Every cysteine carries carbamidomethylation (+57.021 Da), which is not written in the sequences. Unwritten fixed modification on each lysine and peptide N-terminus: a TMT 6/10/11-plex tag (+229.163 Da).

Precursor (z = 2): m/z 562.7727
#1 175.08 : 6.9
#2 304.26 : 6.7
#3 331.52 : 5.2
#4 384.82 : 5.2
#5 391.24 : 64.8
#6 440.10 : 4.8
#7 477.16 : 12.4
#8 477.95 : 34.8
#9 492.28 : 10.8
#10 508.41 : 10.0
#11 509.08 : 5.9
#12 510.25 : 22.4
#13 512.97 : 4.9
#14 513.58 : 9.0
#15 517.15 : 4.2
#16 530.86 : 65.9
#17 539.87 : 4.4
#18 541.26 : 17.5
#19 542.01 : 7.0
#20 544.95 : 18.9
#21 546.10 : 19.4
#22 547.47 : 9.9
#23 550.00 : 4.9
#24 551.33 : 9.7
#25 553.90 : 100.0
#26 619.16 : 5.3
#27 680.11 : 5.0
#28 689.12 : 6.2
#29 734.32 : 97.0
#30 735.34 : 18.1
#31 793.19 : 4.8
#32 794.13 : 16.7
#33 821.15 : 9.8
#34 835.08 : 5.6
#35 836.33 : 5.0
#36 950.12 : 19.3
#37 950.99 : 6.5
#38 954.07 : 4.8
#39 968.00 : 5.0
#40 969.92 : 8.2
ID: TNSSDSER 99%
Modifications: only the fixed ones
Calculated mass: 1123.5308 Da
Precursor mass error: +0.0 ppm
Matched intensity: 48%
Bonds covered: 6 of 7
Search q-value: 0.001
Source protein: Phosphofurin acidic cluster sorting protein 1 (Pacs1, Q8K212)
Residues whose order the peaks leave open: none
Interpreted peaks: 175.08: y1, 304.26: y2, 391.24: y3, 553.90: p-H2O^2+, 619.16: b4, 680.11: y6, 734.32: b5, 735.34: b5 13C, 794.13: y7, 821.15: b6

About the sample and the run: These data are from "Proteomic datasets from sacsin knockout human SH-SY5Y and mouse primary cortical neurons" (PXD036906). The biological material was derived from Mus musculus. Proteins were subjected to digestion with trypsin. MS2 fragmentation method: CID. Fragment tolerance: 0.5 m/z.